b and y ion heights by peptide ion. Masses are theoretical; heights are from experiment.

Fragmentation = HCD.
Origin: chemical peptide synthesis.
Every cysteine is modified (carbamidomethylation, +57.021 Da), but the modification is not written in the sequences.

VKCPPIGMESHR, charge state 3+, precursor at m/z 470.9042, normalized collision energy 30
175.119; 19 y1
200.109; 3 y3^2
228.171; 12 b2
243.131; 10 b4^2
264.630; 1 y4^2
291.657; 14 b5^2
312.178; 5 y2
330.150; 7 y5^2
358.661; 10 y6^2
376.710; 1 b7^2
388.201; 14 b3
399.210; 28 y3
442.230; 2 b8^2
463.729; 26 y8^2
485.254; 14 b4
512.256; 76 y9^2
528.253; 38 y4
582.307; 6 b5
592.271; 18 y10^2
656.318; 5 y11^2
659.293; 16 y5
695.391; 1 b6
716.314; 100 y6
752.412; 9 b7
829.398; 12 y7
926.451; 29 y8
1023.504; 4 y9

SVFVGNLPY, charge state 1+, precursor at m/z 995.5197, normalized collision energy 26
182.081; 1 y1
187.108; 1 b2
279.134; 39 y2
334.176; 17 b3
392.218; 10 y3
433.245; 10 b4
490.266; 5 b5
506.261; 1 y4
563.282; 3 y5
604.309; 19 b6
662.351; 9 y6
717.393; 100 b7
809.419; 3 y7
814.446; 2 b8

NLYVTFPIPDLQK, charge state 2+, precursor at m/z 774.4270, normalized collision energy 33
147.113; 3 y1
228.134; 34 b2
275.171; 5 y2
388.255; 12 y3
391.198; 62 b3
405.740; 1 y7^2
479.274; 1 y8^2
490.266; 4 b4
503.282; 2 y4
591.314; 3 b5
600.335; 100 y5
713.419; 4 y6
738.382; 1 b6
810.472; 59 y7
835.435; 1 b7
957.540; 18 y8
1058.588; 24 y9
1157.656; 14 y10
1320.720; 8 y11

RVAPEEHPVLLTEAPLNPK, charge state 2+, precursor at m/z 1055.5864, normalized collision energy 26
147.113; 5 y1
244.166; 36 y2
358.208; 17 y3
553.309; 6 b5
568.345; 35 y5
639.382; 24 y6
682.352; 16 b6
736.399; 13 b13^2
771.917; 48 b14^2
819.411; 22 b7
820.444; 9 b15^2
869.473; 11 y8
876.986; 16 b16^2
934.007; 100 b17^2
982.534; 7 b18^2
1015.532; 8 b9
1095.641; 7 y10
1128.616; 10 b10
1241.700; 12 b11
1291.762; 13 y12
1471.790; 20 b13
1542.828; 30 b14
1867.007; 11 b17

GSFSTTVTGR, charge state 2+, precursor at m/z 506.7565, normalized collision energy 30
145.061; 11 b2
175.119; 3 y1
232.140; 9 y2
267.156; 1 y5^2
292.129; 6 b3
317.680; 2 y6^2
333.188; 25 y3
361.196; 1 y7^2
379.161; 8 b4
432.257; 33 y4
434.730; 3 y8^2
533.304; 64 y5
634.352; 73 y6
721.384; 100 y7
868.452; 15 y8

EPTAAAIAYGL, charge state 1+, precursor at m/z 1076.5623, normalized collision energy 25
189.123; 1 y2
227.103; 1 b2
328.150; 1 b3
352.187; 5 y3
399.187; 4 b4
423.224; 3 y4
470.225; 16 b5
536.308; 8 y5
541.262; 67 b6
607.345; 7 y6
654.346; 95 b7
678.382; 4 y7
725.383; 100 b8
749.419; 2 y8
850.467; 1 y9
888.446; 70 b9
945.468; 21 b10
947.520; 1 y10

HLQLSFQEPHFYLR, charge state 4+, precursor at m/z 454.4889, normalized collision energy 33
175.119; 20 y1
190.108; 3 b3^2
251.150; 60 b2
288.203; 10 y2
290.166; 11 b5^2
368.200; 33 y5^2
379.209; 69 b3
416.727; 52 y6^2
451.266; 25 y3
481.248; 2 y7^2
492.293; 34 b4
545.277; 7 y8^2
579.325; 12 b5
598.335; 48 y4
618.812; 12 y9^2
662.328; 7 y10^2
735.394; 20 y5
832.446; 100 y6
961.489; 22 y7
1089.548; 5 y8

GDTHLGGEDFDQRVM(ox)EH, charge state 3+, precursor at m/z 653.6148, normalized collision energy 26
156.077; 55 y1
173.056; 2 b2
274.103; 2 b3
285.119; 8 y2
344.166; 1 y5^2
384.170; 3 b8^2
408.195; 84 y6^2
411.162; 45 b4
432.155; 5 y3
441.683; 1 b9^2
465.709; 2 y7^2
515.217; 1 b10^2
524.246; 48 b5
531.223; 3 y4
539.243; 35 y8^2
572.731; 1 b11^2
581.268; 10 b6
596.756; 8 y9^2
638.289; 15 b7
661.278; 3 y10^2
687.324; 5 y5
689.788; 12 y11^2
714.811; 3 b13^2
718.299; 100 y12^2
764.345; 3 b14^2
767.332; 3 b8
774.841; 45 y13^2
815.383; 4 y6
837.862; 4 b15^2
843.370; 6 y14^2
882.359; 11 b9
893.894; 2 y15^2
902.384; 13 b16^2
930.410; 2 y7
1029.427; 1 b10
1077.478; 1 y8
1144.454; 13 b11
1192.505; 1 y9
1435.591; 1 y12

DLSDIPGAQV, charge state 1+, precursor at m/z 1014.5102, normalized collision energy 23
229.118; 1 b2
246.145; 1 y2
316.150; 1 b3
317.182; 1 y3
374.203; 1 y4
431.177; 5 b4
471.256; 100 y5
544.261; 6 b5
584.340; 3 y6
641.314; 2 b6
698.336; 1 b7
699.367; 1 y7
769.373; 9 b8
786.399; 1 y8
897.431; 6 b9

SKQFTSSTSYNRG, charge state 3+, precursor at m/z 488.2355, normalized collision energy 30
216.134; 18 b2
232.140; 4 y2
255.127; 4 y4^2
296.658; 5 b5^2
298.643; 6 y5^2
344.193; 9 b3
346.183; 31 y3
349.167; 6 y6^2
434.214; 2 b8^2
491.261; 8 b4
509.247; 67 y4
592.309; 11 b5
596.279; 100 y5
679.341; 9 b6
697.326; 35 y6
766.373; 7 b7
784.358; 17 y7
867.421; 1 b8
871.390; 9 y8